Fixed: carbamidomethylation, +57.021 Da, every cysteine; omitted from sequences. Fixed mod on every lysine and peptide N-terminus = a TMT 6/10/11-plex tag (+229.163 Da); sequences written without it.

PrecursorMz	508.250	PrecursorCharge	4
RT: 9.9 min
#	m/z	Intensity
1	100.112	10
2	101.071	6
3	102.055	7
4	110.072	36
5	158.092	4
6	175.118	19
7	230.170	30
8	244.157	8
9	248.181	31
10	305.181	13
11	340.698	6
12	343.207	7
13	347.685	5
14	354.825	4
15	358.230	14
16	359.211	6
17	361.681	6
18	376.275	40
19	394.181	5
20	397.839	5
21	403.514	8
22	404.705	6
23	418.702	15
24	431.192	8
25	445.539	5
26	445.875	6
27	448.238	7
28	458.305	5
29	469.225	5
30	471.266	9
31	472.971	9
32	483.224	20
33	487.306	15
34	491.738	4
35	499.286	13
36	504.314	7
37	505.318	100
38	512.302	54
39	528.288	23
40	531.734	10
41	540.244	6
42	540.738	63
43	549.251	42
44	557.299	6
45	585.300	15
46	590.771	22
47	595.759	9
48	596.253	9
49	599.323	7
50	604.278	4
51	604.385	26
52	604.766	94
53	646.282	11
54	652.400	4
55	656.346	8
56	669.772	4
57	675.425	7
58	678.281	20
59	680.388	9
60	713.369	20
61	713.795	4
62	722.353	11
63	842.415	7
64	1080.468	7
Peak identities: 376.275 is y1 | 505.318 is y2 | 604.385 is y3 | 675.425 is y4 | 448.238 is b1 | 585.300 is b2 | 722.353 is b3 | 361.681 is b3++ | 418.702 is b4++ | 483.224 is b5++ | 1080.468 is b6 | 540.738 is b6++ | 604.766 is b7++ | 403.514 is b7+++ | 678.281 is b8++ | 487.306 is y2-H2O | 244.157 is y2-H2O++ | 531.734 is b6-H2O++ | 595.759 is b7-H2O++ | 596.253 is b7-NH3++ | 669.772 is b8-NH3++ | 557.299 is a2 | 101.071 is imm. Q | 102.055 is imm. E | 110.072 is imm. H | 230.170 is tag ion
Sequence: W(diox)HHNEDQM(ox)AVEK
Probability: 90%
Modifications: dioxidation on W1 and oxidation on M8 | Elemental formula: C81[13C]8H134N22[15N]2O28S | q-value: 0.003 | Precursor neutral mass: 2028.971 Da | Residues whose order the peaks leave open: none

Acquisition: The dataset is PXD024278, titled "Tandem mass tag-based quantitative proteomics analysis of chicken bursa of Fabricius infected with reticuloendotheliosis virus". The sample is from Gallus gallus. The digestion used trypsin. For these measurements the instrument was Q Exactive Plus and fragmentation was done by HCD.